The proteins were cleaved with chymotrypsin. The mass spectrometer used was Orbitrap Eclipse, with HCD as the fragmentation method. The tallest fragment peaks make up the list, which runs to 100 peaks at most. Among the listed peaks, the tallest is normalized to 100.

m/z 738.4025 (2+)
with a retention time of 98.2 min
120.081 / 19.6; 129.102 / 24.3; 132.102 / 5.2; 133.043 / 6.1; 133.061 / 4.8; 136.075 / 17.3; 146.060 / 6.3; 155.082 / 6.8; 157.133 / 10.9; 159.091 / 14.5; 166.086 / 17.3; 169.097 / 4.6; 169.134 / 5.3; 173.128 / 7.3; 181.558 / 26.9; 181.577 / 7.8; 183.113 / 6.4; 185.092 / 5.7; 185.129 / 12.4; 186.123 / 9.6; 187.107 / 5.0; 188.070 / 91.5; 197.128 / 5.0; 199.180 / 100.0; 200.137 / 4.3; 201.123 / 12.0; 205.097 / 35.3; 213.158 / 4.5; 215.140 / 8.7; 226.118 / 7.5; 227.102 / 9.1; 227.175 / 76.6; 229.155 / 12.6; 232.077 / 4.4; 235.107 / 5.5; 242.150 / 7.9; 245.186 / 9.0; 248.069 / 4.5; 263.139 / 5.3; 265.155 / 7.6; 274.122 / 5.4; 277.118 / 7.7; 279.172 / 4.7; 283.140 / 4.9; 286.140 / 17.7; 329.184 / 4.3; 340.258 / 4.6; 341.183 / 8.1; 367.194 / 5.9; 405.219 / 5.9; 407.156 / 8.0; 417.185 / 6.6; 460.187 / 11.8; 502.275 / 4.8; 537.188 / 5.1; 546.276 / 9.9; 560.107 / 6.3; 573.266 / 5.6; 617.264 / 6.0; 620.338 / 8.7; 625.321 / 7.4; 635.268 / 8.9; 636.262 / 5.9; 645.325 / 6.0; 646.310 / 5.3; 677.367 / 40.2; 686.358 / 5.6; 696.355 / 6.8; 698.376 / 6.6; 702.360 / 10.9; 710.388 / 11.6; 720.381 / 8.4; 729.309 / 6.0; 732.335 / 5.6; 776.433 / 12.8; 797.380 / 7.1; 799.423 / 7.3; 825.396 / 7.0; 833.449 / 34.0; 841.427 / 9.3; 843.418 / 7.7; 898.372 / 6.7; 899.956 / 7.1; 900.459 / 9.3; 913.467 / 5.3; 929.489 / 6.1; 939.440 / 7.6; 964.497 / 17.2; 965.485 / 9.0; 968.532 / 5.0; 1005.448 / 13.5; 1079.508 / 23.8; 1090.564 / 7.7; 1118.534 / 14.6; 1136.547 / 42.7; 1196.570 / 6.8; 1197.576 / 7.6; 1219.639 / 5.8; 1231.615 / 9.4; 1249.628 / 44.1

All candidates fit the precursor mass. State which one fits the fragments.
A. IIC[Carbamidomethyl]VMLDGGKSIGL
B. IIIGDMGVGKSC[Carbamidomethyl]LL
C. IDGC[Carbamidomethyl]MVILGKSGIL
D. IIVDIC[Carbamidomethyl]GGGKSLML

The answer is B.

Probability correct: 99%
Fragment ions: 132.102 [y_1] | 133.043 [immonium C(cam)] | 199.180 [a_2] | 227.175 [b_2] | 245.186 [y_2] | 286.140 [int(IGD)] | 340.258 [b_3] | 405.219 [y_3] | 620.338 [y_5] | 625.321 [y_12(2+)] | 677.367 [y_6] | 776.433 [y_7] | 799.423 [b_8] | 833.449 [y_8] | 964.497 [y_9] | 1079.508 [y_10] | 1118.534 [y_11-H2O] | 1136.547 [y_11] | 1231.615 [b_12] | 1249.628 [y_12]